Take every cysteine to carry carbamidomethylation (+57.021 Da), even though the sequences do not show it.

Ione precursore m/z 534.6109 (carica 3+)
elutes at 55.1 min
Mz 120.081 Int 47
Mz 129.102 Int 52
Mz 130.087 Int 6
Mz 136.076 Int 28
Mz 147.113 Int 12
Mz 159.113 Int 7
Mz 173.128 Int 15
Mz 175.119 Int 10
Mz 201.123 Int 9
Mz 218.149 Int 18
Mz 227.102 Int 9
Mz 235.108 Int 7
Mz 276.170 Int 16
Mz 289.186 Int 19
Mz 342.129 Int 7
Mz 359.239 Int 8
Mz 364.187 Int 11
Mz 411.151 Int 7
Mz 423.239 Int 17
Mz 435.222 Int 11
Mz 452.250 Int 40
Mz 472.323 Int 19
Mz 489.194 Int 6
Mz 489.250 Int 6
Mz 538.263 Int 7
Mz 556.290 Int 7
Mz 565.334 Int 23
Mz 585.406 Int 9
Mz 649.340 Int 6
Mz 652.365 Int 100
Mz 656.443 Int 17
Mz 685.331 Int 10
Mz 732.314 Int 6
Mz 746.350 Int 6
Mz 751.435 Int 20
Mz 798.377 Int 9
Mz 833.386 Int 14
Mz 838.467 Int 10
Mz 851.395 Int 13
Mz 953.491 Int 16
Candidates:
#1 FKFPEN(deam)SVSLYAAK, probability 0.99
Modifications: deamidation on N6
Precursor mass error: -1.8 ppm
Bonds covered: 11 of 13
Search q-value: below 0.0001
Observed mass: 1600.811 Da
Residues the ladder does not order: F1-K2, P4-E5
Labelled peaks: 147.113 is y1, 218.149 is y2, 289.186 is y3, 452.250 is y4, 565.334 is y5, 652.365 is y6, 751.435 is y7, 838.467 is y8, 953.491 is y9, 276.170 is b2, 423.239 is b3, 649.340 is b5, 851.395 is b7, 129.102 is y1-18, 130.087 is y1-17, 201.123 is y2-17, 435.222 is y4-17, 746.350 is b6-18, 833.386 is b7-18, 227.102 is int. PE, 235.108 is int. YA, 342.129 is int. PEN(deam), 364.187 is int. SLY, 489.194 is int. FPEN(deam), 120.081 is F immonium, 136.076 is Y immonium

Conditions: organism=Sordaria macrospora. Experimental condition: strain: R19027 (wild type); genotype: wild type; genome: PRJNA391581; material: mycelium; time: 7 days; medium: BMM liquid medium; method: trypsin digestion, pH 8. Protease for the digest: trypsin.